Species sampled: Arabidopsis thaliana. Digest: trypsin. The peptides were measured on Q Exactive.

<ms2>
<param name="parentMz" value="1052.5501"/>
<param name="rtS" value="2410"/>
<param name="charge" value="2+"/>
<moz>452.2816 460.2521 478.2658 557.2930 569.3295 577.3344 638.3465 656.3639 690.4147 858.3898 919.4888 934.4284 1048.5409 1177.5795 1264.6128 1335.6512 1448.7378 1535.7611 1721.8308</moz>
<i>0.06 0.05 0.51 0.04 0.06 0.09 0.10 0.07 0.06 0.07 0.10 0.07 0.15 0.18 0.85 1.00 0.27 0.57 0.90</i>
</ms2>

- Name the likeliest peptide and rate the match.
  1. AVVLGESLASEENDLVFPSK | very strong

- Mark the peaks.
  [(460.2521, "y4-18"), (478.2658, "y4"), (569.3295, "b6"), (577.3344, "y5"), (638.3465, "b7-18"), (656.3639, "b7"), (690.4147, "y6"), (919.4888, "y8"), (1048.5409, "y9"), (1177.5795, "y10"), (1264.6128, "y11"), (1335.6512, "y12"), (1448.7378, "y13"), (1535.7611, "y14"), (1721.8308, "y16")]